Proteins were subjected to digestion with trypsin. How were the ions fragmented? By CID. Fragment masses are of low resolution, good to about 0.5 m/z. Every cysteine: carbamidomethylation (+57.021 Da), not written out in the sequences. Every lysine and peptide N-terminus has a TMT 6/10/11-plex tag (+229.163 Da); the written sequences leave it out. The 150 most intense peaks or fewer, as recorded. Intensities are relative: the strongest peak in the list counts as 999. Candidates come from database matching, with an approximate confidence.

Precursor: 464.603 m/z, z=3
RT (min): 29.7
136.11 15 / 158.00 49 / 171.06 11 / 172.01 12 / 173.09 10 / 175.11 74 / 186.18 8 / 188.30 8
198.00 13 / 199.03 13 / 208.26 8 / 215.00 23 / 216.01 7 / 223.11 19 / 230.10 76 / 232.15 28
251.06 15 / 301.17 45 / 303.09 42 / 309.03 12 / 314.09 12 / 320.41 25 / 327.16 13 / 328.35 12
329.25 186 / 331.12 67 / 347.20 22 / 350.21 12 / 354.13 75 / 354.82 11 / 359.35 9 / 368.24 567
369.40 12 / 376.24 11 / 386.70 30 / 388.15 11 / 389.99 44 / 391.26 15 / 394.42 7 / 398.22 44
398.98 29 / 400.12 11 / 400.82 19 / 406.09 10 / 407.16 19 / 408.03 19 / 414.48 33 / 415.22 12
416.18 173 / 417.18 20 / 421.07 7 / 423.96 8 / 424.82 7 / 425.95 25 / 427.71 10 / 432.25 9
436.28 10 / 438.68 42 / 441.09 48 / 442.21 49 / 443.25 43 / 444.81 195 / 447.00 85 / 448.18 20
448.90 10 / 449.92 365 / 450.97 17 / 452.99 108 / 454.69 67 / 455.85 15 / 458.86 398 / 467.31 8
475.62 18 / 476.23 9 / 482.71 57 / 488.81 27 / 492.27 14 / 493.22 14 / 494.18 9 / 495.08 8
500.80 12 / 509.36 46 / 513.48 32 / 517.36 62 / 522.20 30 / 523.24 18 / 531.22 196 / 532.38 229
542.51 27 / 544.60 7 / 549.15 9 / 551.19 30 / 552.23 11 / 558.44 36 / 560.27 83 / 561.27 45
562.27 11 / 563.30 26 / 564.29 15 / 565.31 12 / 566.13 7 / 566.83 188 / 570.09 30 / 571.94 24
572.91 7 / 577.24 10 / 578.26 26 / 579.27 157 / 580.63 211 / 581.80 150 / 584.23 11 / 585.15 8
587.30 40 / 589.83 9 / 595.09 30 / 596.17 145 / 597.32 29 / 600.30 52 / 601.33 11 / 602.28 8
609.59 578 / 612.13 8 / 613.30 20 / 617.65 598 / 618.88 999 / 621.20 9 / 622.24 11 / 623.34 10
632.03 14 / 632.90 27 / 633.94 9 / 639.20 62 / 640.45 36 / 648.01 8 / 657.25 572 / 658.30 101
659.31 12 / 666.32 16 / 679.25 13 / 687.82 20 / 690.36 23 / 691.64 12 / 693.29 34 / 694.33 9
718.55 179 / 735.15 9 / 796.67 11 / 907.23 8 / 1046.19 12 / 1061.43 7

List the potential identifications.
VSYRPTQVGR (99%)

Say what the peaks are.
m/z 158.00: y1-NH3
m/z 175.11: y1
m/z 232.15: y2
m/z 301.17: a1
m/z 329.25: b1 or y6++
m/z 331.12: y3
m/z 368.24: b4++
m/z 416.18: b2
m/z 417.18: b2 iso1
m/z 442.21: y4-NH3
m/z 458.86: parent-H2O+++
m/z 488.81: y8++
m/z 531.22: b7++
m/z 532.38: y9++
m/z 551.19: a3
m/z 560.27: y5
m/z 579.27: b3
m/z 580.63: b8++
m/z 609.59: b9++
m/z 657.25: y6
m/z 658.30: y6 iso1

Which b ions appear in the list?
b2, b3, b4, b7, b8 and b9.